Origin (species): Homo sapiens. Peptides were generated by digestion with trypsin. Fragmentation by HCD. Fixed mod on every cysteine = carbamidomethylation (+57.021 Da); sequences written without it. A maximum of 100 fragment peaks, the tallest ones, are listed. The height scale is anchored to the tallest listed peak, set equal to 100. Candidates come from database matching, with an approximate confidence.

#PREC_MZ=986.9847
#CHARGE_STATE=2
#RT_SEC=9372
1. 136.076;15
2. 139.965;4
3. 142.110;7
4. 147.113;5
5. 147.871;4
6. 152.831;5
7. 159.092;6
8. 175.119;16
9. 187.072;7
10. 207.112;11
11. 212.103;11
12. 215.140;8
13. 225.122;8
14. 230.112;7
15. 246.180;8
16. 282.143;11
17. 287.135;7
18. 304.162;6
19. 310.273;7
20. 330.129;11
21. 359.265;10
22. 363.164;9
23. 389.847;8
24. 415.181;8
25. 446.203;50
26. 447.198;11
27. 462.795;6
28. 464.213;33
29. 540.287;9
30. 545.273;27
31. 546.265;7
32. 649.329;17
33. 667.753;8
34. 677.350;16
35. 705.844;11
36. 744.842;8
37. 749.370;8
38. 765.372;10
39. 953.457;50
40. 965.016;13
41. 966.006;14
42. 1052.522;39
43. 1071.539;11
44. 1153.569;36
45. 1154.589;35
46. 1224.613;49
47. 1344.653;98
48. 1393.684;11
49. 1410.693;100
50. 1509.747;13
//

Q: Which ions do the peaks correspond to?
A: 1410.693 (y11), 953.457 (y7), 446.203 (b4-H2O), 1224.613 (y10), 1052.522 (y8), 1153.569 (y9), 464.213 (b4), 545.273 (b5-H2O), 677.350 (y5), 175.119 (y1), 1509.747 (y12), 705.844 (y11^2), 207.112 (a2), 212.103 (internal-QT-H2O), 1393.684 (y11-NH3), 540.287 (y4), 363.164 (b3), 749.370 (b6), 546.265 (b5-NH3), 230.112 (internal-QT), 287.135 (y2-NH3), 159.092 (W immonium), 304.162 (y2)

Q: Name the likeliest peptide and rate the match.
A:
* SFQTVWATVFEHHVER (confidence 0.99)